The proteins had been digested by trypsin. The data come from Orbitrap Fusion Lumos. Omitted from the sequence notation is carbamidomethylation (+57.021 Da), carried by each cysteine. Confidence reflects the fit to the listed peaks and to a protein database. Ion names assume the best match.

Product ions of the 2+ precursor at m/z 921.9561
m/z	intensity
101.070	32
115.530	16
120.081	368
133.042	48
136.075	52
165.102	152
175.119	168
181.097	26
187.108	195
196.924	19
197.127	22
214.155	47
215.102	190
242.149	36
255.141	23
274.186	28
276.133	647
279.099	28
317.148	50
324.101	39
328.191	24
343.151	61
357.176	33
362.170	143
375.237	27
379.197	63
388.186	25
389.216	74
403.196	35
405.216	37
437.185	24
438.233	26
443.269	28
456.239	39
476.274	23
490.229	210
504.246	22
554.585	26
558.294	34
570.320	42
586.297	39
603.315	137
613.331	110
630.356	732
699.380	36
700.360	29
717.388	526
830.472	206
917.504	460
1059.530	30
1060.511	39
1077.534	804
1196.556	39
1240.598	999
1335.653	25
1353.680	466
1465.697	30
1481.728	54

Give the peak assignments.
175.119 (y1 +R), 274.186 (y2 +V), 375.237 (y3 +T), 630.356 (y6 +PGT), 717.388 (y7 +S), 830.472 (y8 +L), 917.504 (y9 +S), 1077.534 (y10 +C), 1240.598 (y11 +Y), 1353.680 (y12 +L), 1481.728 (y13 +Q), 215.102 (b2 +DV), 362.170 (b3 +F), 490.229 (b4 +Q), 603.315 (b5 +L), 613.331 (y6-NH3), 699.380 (y7-H2O), 700.360 (y7-NH3), 1059.530 (y10-H2O), 1060.511 (y10-NH3), 187.108 (a2), 214.155 (int(QL-CO)), 242.149 (int(QL)), 276.133 (int(FQ)), 324.101 (int(YC)), 357.176 (int(PGTT)), 389.216 (int(FQL)), 405.216 (int(QLY)), 437.185 (int(LYC)), 101.070 (Imm-Q), 120.081 (Imm-F), 133.042 (Imm-C(cam)), 136.075 (Imm-Y)

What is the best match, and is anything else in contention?
DVFQLYCSLSPGTTVR (very high, 99%)

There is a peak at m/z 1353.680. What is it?
The peak at m/z 1353.680 comes from y12, that is, the last 12 residues (LYCSLSPGTTVR), charge 1+.